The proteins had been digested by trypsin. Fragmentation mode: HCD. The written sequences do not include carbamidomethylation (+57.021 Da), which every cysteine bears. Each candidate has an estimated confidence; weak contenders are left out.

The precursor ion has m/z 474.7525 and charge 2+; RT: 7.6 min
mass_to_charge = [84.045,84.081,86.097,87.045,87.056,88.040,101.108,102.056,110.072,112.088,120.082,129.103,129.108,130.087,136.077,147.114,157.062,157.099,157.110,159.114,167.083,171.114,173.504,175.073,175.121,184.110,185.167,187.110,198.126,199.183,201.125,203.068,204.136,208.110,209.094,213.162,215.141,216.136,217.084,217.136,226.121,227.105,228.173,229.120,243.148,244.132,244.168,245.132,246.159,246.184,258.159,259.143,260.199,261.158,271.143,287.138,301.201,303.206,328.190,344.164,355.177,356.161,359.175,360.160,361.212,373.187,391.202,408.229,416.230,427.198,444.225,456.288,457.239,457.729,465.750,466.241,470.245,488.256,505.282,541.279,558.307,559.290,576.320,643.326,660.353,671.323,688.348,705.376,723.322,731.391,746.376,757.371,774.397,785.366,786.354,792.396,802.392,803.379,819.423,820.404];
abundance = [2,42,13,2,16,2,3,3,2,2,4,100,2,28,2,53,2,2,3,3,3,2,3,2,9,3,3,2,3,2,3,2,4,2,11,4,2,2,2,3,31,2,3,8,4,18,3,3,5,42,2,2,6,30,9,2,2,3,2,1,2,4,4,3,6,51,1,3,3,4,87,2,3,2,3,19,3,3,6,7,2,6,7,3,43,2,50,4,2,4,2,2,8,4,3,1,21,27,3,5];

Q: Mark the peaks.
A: 129.103 -> y1-18 | 444.225 -> b4 | 147.114 -> y1 | 373.187 -> b3 | 688.348 -> b6 | 660.353 -> a6 | 84.081 -> immonium K-17 | 261.158 -> y2 | 130.087 -> y1-17 | 802.392 -> b7 | 466.241 -> precursor-17(2+) | 244.132 -> y2-17 | 87.056 -> immonium N | 271.143 -> b5(2+) | 774.397 -> a7 | 541.279 -> b5 | 576.320 -> y5 | 505.282 -> y4 | 559.290 -> y5-17 | 359.175 -> internal PFN | 243.148 -> y2-18 | 120.082 -> immonium F | 785.366 -> b7-17 | 427.198 -> b4-17 | 356.161 -> b3-17 | 217.136 -> internal PF-28 | 101.108 -> immonium K | 408.229 -> y3 | 245.132 -> internal PF | 488.256 -> y4-17 | 416.230 -> a4 | 465.750 -> precursor-18(2+) | 671.323 -> b6-17 | 88.040 -> immonium D | 112.088 -> immonium R-17 | 258.159 -> b2 | 217.084 -> internal TD | 355.177 -> b3-18 | 792.396 -> y7 | 391.202 -> y3-17

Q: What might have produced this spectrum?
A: RTDAPFNK [confident]